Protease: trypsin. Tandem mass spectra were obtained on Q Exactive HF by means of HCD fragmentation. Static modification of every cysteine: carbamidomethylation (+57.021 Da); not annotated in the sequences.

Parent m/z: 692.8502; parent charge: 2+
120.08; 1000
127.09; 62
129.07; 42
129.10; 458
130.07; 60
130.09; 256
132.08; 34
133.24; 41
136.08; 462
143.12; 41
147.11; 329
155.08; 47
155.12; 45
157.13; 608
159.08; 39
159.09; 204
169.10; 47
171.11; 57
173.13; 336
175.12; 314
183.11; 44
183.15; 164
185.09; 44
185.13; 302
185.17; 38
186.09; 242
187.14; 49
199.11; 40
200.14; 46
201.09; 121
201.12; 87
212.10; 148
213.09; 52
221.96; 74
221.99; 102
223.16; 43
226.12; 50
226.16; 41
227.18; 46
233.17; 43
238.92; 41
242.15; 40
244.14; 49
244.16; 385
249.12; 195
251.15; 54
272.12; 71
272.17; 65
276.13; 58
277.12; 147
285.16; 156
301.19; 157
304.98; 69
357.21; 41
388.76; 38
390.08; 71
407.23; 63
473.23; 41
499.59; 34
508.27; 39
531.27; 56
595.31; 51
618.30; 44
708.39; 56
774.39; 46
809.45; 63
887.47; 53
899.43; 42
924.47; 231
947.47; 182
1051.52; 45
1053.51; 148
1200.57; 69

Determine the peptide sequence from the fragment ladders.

With m/z 692.8502 and charge 2+, the precursor has a neutral mass of 1383.686 Da.

y ladder from the C-terminus, baseline water + proton = 19.018:
y1 147.11: +128.09 = K
y2 244.16: +97.05 = P
y3 407.23: +163.07 = Y
y4 508.27: +101.04 = T
y5 595.31: +87.04 = S
y6 708.39: +113.08 = L/I
y7 809.45: +101.06 = T
y8 924.47: +115.02 = possibly D
y9 1053.51: +129.04 = E
y10 1200.57: +147.06 = F
Spacing between the final y ion and MH+: 184.12 = perhaps A + L/I (order unknown)

Result: [gap 184.12]FE[gap 115.02]TLSTYPK, incomplete where a mass is shown. L is written for L/I.

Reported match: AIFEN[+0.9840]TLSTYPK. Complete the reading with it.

184.12: AI, 184.121 by calculation
115.02: N[+0.9840], 115.027 by calculation
Peptide mass: 1383.692 Da (calculated).

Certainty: near certain
Annotation: imm F (120.08), a2 (157.13), imm Y (136.08), y1-18 (129.10), y2 (244.16), LS-28 internal (173.13), y1 (147.11), b2 (185.13), y1-17 (130.09), y8 (924.47), FE-28 internal (249.12), y9 (1053.51), FE internal (277.12), LS internal (201.12), y10 (1200.57), y7 (809.45), y3 (407.23), y6 (708.39), y5 (595.31), LS-18 internal (183.11), y2-18 (226.16), y4 (508.27)